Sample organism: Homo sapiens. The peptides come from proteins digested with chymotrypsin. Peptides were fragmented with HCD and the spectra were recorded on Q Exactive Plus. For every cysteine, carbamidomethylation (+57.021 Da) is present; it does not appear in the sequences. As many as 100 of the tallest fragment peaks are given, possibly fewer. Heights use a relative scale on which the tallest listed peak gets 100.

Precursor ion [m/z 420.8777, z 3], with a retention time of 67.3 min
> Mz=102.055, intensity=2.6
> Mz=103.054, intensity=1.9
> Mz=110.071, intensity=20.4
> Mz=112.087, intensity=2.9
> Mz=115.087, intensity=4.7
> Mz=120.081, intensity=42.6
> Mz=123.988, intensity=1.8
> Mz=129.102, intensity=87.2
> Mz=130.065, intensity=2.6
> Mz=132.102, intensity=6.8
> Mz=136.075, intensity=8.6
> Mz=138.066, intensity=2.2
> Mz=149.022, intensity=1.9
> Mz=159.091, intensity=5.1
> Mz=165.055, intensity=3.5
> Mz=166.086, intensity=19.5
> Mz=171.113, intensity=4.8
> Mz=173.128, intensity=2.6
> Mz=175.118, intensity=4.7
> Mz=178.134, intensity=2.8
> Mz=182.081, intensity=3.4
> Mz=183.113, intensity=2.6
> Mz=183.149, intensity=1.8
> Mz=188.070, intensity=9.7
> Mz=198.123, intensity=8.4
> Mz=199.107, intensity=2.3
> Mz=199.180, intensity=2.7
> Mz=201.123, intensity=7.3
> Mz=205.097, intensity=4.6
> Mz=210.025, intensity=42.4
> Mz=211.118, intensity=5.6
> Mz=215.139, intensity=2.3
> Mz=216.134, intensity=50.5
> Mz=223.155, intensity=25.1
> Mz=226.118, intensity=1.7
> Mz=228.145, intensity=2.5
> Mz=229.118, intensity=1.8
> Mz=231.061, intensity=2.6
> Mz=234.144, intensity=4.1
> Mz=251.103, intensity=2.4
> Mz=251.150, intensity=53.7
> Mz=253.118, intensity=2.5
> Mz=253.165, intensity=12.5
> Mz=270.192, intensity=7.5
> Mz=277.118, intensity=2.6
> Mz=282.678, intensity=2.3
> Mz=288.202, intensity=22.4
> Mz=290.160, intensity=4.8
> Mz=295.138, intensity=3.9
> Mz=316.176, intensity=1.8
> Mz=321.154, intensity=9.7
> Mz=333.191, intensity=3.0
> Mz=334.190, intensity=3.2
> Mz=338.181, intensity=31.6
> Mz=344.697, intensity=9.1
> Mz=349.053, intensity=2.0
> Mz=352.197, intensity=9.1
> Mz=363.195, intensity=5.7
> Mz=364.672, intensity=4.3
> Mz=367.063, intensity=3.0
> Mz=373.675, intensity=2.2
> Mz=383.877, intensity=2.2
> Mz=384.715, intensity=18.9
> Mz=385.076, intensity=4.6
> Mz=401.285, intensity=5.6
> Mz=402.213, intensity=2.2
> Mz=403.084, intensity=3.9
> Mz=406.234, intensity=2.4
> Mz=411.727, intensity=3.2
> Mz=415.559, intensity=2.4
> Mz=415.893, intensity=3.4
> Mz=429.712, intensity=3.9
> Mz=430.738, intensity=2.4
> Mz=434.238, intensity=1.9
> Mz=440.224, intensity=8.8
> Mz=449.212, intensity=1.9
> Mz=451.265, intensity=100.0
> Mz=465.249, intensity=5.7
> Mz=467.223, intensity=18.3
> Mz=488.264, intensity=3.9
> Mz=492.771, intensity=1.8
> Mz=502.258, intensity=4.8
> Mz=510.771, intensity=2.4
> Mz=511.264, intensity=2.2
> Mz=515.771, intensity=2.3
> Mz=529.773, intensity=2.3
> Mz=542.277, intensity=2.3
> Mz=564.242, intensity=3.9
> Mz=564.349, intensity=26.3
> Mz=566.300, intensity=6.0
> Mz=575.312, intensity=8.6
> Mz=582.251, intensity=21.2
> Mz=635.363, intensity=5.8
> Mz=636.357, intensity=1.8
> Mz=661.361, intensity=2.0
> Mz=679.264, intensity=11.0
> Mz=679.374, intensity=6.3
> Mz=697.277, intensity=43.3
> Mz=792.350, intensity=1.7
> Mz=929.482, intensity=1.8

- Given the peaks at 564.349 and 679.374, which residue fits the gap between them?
  Observed difference: 115.025. Matching residue: aspartate (D). Residue mass: 115.027.

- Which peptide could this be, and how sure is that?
  HLTDDDLLRY [very strong]

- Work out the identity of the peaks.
  110.07,imm H
112.09,imm R-NH3
136.08,imm Y
182.08,y1
201.12,int(DL-CO)
215.14,int(LT)
223.16,a2
229.12,int(DL)
231.06,int(DD)
251.15,b2
270.19,int(LR)
282.68,y4++
321.15,y2-NH3
334.19,b3-H2O
338.18,y2
352.20,b3
434.24,y3-NH3
449.21,b4-H2O
451.27,y3
467.22,b4
564.24,b5-H2O
564.35,y4
582.25,b5
661.36,y5-H2O
679.26,b6-H2O
679.37,y5
697.28,b6
792.35,b7-H2O

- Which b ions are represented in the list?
  b2, b3, b4, b5 and b6.